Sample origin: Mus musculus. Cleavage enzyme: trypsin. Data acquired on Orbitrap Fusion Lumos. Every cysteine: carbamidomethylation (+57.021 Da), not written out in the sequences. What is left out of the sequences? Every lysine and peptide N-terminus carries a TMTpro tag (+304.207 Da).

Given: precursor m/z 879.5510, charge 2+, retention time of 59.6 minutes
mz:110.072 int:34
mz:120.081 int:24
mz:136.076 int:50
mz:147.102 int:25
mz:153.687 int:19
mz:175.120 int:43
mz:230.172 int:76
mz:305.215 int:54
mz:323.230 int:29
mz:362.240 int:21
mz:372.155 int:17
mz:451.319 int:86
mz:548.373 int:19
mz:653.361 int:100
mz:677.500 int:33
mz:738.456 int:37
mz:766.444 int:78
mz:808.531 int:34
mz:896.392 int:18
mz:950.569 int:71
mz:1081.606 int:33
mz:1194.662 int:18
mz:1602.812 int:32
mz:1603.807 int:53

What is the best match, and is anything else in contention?
- GYQLLAMLLK (confidence 0.99)

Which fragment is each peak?
136.076 [immonium Y], 305.215 [intact tag], 362.240 [b1], 451.319 [y1], 653.361 [b3], 677.500 [y3], 766.444 [b4], 808.531 [y4], 950.569 [b6], 1081.606 [b7]

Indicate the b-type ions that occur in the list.
b1, b3, b4, b6 and b7.

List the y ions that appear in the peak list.
y1, y3 and y4.